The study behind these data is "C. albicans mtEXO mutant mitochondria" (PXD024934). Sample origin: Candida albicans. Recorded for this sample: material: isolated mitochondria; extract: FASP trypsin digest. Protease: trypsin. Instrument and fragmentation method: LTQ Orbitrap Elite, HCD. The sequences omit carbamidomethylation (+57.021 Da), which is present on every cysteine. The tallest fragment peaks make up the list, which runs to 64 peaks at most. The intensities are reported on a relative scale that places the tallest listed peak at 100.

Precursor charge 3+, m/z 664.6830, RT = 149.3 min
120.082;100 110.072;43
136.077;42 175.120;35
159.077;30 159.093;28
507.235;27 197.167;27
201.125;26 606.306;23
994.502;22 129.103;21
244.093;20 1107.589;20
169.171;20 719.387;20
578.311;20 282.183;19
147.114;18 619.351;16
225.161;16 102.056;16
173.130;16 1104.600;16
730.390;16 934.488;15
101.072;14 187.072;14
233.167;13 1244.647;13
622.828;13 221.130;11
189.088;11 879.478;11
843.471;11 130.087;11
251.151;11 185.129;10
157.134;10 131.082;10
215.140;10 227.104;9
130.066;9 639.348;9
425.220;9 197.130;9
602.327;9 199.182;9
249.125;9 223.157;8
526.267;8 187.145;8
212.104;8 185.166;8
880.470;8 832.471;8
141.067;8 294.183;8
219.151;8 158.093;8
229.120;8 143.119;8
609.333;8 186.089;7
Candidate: TGTFDLIHIDTSIANAFR, probability 90%
Formula: C89H138N24O28
Mass error: +8.0 ppm
Share of listed intensity explained: 32%
Bond coverage: 7 of 17
Labelled peaks:
- 175.120: y1
- 578.311: y5
- 879.478: y8
- 994.502: y9
- 1107.589: y10
- 1244.647: y11
- 622.828: y11^2
- 159.077: b2
- 158.093: y1-17
- 141.067: b2-18
- 131.082: a2
- 110.072: H immonium
- 120.082: F immonium